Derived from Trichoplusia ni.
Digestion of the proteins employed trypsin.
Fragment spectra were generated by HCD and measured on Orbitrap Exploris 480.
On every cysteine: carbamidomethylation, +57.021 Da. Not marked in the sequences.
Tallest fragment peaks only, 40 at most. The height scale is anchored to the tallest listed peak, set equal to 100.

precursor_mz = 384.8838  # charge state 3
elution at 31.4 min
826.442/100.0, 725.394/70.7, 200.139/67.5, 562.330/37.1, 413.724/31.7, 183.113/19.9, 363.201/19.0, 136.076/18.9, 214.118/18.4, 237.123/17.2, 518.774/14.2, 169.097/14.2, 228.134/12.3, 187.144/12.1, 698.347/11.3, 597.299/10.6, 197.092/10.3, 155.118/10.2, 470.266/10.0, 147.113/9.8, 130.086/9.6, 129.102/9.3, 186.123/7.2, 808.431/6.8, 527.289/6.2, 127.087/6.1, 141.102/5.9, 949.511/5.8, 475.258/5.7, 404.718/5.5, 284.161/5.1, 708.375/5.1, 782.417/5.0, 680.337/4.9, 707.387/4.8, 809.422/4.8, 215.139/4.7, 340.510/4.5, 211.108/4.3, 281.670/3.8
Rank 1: VNITYGRTTK
Confidence: 99%
Calculated monoisotopic mass: 1151.6299 Da
Precursor mass error: -0.3 ppm
Backbone bonds with an ion: 6 of 9
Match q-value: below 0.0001
Fragment assignments: 129.102 y1-H2O+ | 130.086 y1-NH3+ | 136.076 immonium Y | 147.113 y1+ | 186.123 a2+ | 187.144 int. IT-CO | 197.092 b2-NH3+ | 200.139 int. NI-CO | 214.118 b2+ | 215.139 int. IT | 228.134 int. NI | 281.670 y5++ | 363.201 y6++ | 404.718 y7-H2O++ | 413.724 y7++ | 470.266 y8++ | 518.774 y9-NH3++ | 527.289 y9++ | 562.330 y5+ | 707.387 y6-H2O+ | 725.394 y6+ | 808.431 y7-H2O+ | 809.422 y7-NH3+ | 826.442 y7+